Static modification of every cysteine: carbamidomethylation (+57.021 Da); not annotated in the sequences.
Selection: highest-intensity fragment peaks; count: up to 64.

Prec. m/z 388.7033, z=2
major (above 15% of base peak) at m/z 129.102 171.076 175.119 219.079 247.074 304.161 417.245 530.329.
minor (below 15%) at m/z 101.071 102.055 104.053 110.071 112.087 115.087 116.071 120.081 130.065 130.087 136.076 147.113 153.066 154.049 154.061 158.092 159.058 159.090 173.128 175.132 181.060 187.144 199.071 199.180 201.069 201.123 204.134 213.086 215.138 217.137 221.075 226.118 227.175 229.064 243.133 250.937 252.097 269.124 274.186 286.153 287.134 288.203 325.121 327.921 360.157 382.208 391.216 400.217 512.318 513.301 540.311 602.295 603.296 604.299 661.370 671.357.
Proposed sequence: DMASKPK (0.70); or something unlisted (0.30)
Observed mass: 775.392 Da
Annotated peaks: immonium M at 104.05, y1-H2O at 129.10, y1-NH3 at 130.09, y1 at 147.11, a2 at 219.08, b2-H2O at 229.06, b2 at 247.07, y5-H2O at 512.32, y5-NH3 at 513.30, y5 at 530.33, y6 at 661.37

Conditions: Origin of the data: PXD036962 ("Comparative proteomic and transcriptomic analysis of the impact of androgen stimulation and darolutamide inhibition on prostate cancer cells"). The analysed material came from Homo sapiens. Androgen-sensitive VCaP prostate cancer cells were stimulated with the synthetic androgen R1881 and treated with the AR antagonist darolutamide, and profiled by label-free proteomics at two time points. The study compares protein responses with transcript responses to androgen stimulation and AR inhibition. Recorded for this sample: strain: VCaP; material: prostate cancer cell line. Proteins were cut into peptides with trypsin. Data were collected with HCD fragmentation on Q Exactive Plus.